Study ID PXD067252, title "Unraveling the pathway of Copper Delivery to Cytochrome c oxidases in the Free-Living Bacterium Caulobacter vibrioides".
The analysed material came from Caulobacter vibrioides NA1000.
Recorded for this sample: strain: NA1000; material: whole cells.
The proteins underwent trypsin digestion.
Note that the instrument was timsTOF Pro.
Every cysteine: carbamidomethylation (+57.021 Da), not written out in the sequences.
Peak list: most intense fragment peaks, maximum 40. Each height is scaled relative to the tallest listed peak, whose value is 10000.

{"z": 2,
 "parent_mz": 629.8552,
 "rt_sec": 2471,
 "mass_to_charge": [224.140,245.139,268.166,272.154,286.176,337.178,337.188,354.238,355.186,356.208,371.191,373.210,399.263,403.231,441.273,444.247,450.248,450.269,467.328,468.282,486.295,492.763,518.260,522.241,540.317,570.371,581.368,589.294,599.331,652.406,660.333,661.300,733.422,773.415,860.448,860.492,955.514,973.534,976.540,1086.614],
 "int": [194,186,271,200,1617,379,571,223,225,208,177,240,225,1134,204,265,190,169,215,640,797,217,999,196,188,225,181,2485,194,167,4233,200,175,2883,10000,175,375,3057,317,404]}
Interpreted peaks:
860.448 y8
660.333 y6
973.534 y9
773.415 y7
589.294 y5
286.176 b3
403.231 y3
518.260 y4
486.295 b5
468.282 b5-18
1086.614 y10
955.514 y9-18
268.166 b3-18
399.263 b4
581.368 b6-18
371.191 internal-LAAD
652.406 b7-18
Top hit: TALISLAADLDR
Conf.: confident, 99%
PTMs: none
Chemical formula: C54H95N15O19
Theoretical neutral mass: 1257.6929 Da
Mass error: +2.4 ppm
Bonds covered: 8 of 11
Protein match: Ribonuclease P protein component (rnpA, B8H1E9)
Protein positions: 110-121
Protein's organism: Caulobacter vibrioides
Observed mass: 1257.696 Da
Order not fixed by the main ion series: T1-A2, L10-R12